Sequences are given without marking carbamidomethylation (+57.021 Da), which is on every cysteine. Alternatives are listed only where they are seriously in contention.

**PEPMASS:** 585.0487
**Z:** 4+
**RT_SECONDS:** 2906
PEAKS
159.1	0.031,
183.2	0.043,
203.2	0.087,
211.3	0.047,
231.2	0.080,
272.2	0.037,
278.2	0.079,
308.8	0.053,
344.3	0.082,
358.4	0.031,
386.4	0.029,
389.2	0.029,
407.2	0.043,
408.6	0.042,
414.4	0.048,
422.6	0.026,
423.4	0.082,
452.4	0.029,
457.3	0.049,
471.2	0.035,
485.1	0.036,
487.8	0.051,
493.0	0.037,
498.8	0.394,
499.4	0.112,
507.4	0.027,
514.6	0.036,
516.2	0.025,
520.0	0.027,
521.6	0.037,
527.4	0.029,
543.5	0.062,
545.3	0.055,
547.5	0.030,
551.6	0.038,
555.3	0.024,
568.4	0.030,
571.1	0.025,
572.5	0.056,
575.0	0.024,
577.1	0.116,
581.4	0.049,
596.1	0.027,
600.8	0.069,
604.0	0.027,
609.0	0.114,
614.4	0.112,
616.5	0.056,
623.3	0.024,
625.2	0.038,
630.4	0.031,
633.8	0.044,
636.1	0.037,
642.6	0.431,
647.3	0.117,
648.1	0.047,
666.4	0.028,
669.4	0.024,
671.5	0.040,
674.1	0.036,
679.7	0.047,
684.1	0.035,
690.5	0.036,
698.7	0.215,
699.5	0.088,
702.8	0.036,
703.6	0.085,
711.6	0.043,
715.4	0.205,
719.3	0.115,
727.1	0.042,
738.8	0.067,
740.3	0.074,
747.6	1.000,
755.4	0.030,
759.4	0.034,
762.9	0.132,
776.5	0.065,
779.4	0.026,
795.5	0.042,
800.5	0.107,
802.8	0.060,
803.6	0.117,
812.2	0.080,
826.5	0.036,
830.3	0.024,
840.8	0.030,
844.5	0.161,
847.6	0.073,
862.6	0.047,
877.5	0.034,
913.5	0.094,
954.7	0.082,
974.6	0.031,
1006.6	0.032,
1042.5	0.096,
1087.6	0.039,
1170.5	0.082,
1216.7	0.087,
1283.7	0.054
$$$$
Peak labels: [(278.2, "y2 +MK"), (407.2, "y3 +E"), (776.5, "y6 +QQI"), (913.5, "y7 +H"), (1042.5, "y8 +E"), (1170.5, "y9 +Q"), (1283.7, "y10 +L"), (642.6, "y10^2"), (698.7, "y11^2 +L"), (747.6, "y12^2 +P"), (498.8, "y12^3"), (847.6, "y14^2 +AE"), (954.7, "y16^2 +DV"), (231.2, "b2 +TE"), (545.3, "b5 +AKD"), (715.4, "b7 +VA"), (844.5, "b8 +E"), (759.4, "y6-NH3"), (203.2, "a2")]
First choice: TEAKDVAEPLLQEHQQIEMK
Conf.: 0.99
Mass error: -1.1 ppm; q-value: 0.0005; Protein match: Anion exchange protein (SLC4A1, A0ABM5GRM5); Position in protein: 251-270

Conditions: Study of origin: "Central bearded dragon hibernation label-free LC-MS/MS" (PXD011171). Taxon: Pogona vitticeps. The study profiles transcriptome and proteome changes across the hibernation season in a reptile, the central bearded dragon. Brain, heart and skeletal muscle were taken from three male animals per time point; proteomics compared late hibernation with 2 months post-arousal using label-free quantification. The protease used was trypsin. Acquisition was done on Orbitrap Fusion Lumos. Low-resolution MS/MS; allow 0.5 m/z on fragment masses.